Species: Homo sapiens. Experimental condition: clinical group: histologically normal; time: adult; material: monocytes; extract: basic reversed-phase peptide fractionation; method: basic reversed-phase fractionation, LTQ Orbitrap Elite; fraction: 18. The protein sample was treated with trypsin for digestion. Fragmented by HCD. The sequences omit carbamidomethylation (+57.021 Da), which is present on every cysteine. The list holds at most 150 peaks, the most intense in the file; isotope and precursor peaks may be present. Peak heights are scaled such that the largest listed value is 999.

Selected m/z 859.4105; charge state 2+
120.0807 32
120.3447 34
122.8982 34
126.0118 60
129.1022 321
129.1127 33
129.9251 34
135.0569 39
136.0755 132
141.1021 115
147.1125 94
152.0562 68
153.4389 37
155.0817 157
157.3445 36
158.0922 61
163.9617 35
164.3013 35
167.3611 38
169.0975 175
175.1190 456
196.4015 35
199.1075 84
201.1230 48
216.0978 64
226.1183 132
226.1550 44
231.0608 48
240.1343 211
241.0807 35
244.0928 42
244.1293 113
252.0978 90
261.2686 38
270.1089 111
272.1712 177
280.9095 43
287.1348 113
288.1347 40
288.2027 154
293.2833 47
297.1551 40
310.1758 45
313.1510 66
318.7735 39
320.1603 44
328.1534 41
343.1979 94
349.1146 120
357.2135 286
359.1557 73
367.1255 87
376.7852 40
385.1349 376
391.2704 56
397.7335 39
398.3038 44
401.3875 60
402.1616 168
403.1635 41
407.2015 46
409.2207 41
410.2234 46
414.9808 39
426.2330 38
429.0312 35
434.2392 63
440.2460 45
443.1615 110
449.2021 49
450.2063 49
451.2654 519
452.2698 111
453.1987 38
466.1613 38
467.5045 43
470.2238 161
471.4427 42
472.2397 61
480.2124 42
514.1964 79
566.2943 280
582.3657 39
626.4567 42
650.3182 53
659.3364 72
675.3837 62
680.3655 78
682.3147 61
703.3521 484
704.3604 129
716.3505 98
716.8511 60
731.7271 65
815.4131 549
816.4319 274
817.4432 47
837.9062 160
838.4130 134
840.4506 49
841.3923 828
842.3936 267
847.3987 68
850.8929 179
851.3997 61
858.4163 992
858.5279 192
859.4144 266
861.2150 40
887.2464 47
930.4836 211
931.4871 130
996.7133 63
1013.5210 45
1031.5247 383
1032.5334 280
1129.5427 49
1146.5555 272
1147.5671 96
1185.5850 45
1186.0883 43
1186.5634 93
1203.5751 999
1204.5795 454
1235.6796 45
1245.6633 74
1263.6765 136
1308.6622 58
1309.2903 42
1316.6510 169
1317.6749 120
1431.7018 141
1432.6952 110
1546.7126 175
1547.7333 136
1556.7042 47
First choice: (+43.01)-KDDLGDTNLHDYLR, near certain
Elemental formula: C72H112N22O27 | Calculated monoisotopic mass: 1716.8067 Da | Precursor mass error: -0.2 ppm | Matched intensity: 45% | From protein: GTPase IMAP family member 4 (GIMAP4, Q9NUV9) | Protein's organism: Homo sapiens | Precursor neutral mass: 1716.806 Da
Identified fragments: 175.1190 is y1, 288.2027 is y2, 451.2654 is y3, 566.2943 is y4, 703.3521 is y5, 816.4319 is y6, 930.4836 is y7, 1031.5247 is y8, 1146.5555 is y9, 1203.5751 is y10, 1316.6510 is y11, 1431.7018 is y12, 716.3505 is y12^2, 1546.7126 is y13, 287.1348 is b2, 402.1616 is b3, 158.0922 is y1-17, 434.2392 is y3-17, 1013.5210 is y8-18, 650.3182 is y11-17^2, 270.1089 is b2-17, 385.1349 is b3-17, 850.8929 is precursor-17^2, 859.4144 is precursor^2, 216.0978 is int(TN), 231.0608 is int(DD), 129.1127 is imm(R), 136.0755 is imm(Y), 403.1635 is b3 isotope, 452.2698 is y3 isotope, 704.3604 is y5 isotope, 716.8511 is y12^2 isotope, 851.3997 is precursor-17^2 isotope, 931.4871 is y7 isotope, 1032.5334 is y8 isotope, 1147.5671 is y9 isotope, 1204.5795 is y10 isotope, 1432.6952 is y12 isotope